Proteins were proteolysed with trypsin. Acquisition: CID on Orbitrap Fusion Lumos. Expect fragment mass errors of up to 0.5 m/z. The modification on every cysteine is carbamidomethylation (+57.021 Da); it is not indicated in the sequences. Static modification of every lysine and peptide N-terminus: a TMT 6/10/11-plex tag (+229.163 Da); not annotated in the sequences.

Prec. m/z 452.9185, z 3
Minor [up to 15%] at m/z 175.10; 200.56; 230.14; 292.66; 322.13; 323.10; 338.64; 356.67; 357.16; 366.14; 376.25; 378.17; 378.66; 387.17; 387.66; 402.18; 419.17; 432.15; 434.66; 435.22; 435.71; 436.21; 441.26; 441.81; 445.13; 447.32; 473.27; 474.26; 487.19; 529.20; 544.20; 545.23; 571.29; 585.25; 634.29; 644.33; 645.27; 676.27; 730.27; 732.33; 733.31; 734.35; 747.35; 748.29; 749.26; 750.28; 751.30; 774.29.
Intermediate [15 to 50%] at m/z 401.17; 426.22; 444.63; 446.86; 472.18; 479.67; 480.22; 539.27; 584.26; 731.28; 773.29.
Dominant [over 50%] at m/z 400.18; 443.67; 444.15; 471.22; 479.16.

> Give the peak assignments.
175.10: y1 +R, 400.18: y3 +PQ, 200.56: y3++, 471.22: y4 +A, 584.26: y5 +L, 292.66: y5++, 356.67: y6++ +Q, 544.20: b4, 645.27: b5 +T, 323.10: b5++, 773.29: b6 +Q, 387.17: b6++, 443.67: b7++ +L, 479.16: b8++ +A, 378.17: b6-H2O++, 446.86: precursor-H2O+++, 401.17: y3 13C, 472.18: y4 13C, 585.25: y5 13C, 774.29: b6 13C

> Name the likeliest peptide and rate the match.
GEGATQLAPQR
Confidence: 0.99

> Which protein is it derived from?
Integrin beta-7 (ITGB7, P26010, Homo sapiens), residues 117 to 127 (other genes whose proteins hold it: 1).

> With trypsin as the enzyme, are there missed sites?
Missed cleavages: none.